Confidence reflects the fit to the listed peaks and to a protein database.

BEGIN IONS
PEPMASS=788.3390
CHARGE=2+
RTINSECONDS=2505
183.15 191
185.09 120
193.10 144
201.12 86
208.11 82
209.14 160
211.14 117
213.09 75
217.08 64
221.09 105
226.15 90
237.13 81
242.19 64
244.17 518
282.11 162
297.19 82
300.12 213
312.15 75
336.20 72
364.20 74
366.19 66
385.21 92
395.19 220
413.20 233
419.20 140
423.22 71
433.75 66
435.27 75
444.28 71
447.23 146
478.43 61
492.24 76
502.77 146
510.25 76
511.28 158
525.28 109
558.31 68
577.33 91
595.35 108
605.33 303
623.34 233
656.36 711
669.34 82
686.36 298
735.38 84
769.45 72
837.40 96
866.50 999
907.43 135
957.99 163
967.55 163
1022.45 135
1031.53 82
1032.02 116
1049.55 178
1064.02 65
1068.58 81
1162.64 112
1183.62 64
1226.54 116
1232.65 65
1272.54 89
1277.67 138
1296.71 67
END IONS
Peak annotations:
435.27: y3
735.38: y6
907.43: y8
1022.45: y9
1226.54: y11
221.09: b2
193.10: a2
What it could be:
1. GYEGFDGDANDLFR - highly likely, 90%
Modified residues: none | Organism: Chaetomium thermophilum | Observed mass: 1574.663 Da | Cleavage: one end was not made by the enzyme | Stretches of unproven order: G1-Y2, G4-F5, G7-D8, A9-D11, L12-R14

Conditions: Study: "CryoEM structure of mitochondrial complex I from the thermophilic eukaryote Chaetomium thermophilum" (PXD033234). The biological source of the sample is Thermochaetoides thermophila. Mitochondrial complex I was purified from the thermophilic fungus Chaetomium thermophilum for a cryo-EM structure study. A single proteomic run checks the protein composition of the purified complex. The sample: material: purified mitochondrial complex I. The digest was prepared with trypsin. Instrument: Orbitrap Fusion Lumos (fragmentation by HCD).